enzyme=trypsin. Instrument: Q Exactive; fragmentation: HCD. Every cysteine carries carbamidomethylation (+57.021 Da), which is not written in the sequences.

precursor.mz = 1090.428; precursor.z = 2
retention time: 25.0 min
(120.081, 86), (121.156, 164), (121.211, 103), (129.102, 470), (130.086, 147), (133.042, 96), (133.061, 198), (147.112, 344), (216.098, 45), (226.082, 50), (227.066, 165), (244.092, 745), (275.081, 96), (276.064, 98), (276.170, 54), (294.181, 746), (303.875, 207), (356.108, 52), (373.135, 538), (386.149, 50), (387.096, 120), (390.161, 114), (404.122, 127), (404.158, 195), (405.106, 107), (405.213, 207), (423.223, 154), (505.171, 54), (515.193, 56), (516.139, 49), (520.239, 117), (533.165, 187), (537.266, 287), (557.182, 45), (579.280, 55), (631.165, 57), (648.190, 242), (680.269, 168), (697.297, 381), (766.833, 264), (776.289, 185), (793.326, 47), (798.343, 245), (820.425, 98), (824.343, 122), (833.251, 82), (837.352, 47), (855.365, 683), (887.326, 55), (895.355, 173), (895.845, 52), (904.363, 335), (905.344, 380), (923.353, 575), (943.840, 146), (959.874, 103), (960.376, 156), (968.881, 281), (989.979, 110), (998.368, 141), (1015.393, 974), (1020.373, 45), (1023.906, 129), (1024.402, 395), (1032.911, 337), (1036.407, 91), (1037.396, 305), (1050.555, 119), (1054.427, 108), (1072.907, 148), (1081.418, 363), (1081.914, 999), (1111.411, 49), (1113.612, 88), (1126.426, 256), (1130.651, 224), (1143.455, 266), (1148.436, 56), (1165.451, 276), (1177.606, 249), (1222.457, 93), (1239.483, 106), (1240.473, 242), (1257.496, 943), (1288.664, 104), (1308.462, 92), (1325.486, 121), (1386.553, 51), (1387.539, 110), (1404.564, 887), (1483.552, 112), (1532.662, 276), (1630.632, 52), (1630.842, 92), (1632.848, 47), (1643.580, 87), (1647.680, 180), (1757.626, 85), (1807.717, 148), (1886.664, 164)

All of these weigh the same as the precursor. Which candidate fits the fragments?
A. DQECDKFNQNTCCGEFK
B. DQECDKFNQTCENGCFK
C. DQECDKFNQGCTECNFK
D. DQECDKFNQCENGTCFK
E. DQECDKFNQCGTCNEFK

Option E, DQECDKFNQCGTCNEFK. Match counts for b and y ions: 26 for A, 24 for B, 28 for C, 26 for D and 33 for E.

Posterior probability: 0.99
Peak assignments: y1 +K (147.112); y2 +F (294.181); y3 +E (423.223); y4 +N (537.266); y5 +C (697.297); y6 +T (798.343); y7 +G (855.365); y8 +C (1015.393); y9 +Q (1143.455); y10 +N (1257.496); y11 +F (1404.564); y12 +K (1532.662); y12++ (766.833); y13 +D (1647.680); y13++ (824.343); y14 +C (1807.717); y14++ (904.363); y15++ +E (968.881); y16++ +Q (1032.911); b2 +DQ (244.092); b3 +E (373.135); b4 +C (533.165); b5 +D (648.190); b6 +K (776.289); b7 +F (923.353); b8 +N (1037.396); b9 +Q (1165.451); b10 +C (1325.486); b12 +GT (1483.552); b13 +C (1643.580); b14 +N (1757.626); b15 +E (1886.664); b15++ (943.840); y1-H2O (129.102); y1-NH3 (130.086); y2-H2O (276.170); y3-H2O (405.213); y4-NH3 (520.239); y5-NH3 (680.269); y7-H2O (837.352); y8-NH3 (998.368); y9-NH3 (1126.426); y10-H2O (1239.483); y10-NH3 (1240.473); y11-H2O (1386.553); y11-NH3 (1387.539); y14-H2O++ (895.355); y14-NH3++ (895.845); y15-H2O++ (959.874); y15-NH3++ (960.376); y16-H2O++ (1023.906); y16-NH3++ (1024.402); b2-H2O (226.082); b2-NH3 (227.066); b3-NH3 (356.108); b4-NH3 (516.139); b5-NH3 (631.165); b7-H2O (905.344); b8-NH3 (1020.373); b9-NH3 (1148.436); b10-NH3 (1308.462); a2 (216.098); a4 (505.171); parent-H2O++ (1081.418); parent-NH3++ (1081.914); int. CN (275.081); int. CD (276.064); int. ECD-H2O (387.096); int. CNE (404.122); int. CDK (404.158); int. ECD (405.106); immonium F (120.081); immonium C(cam) (133.042)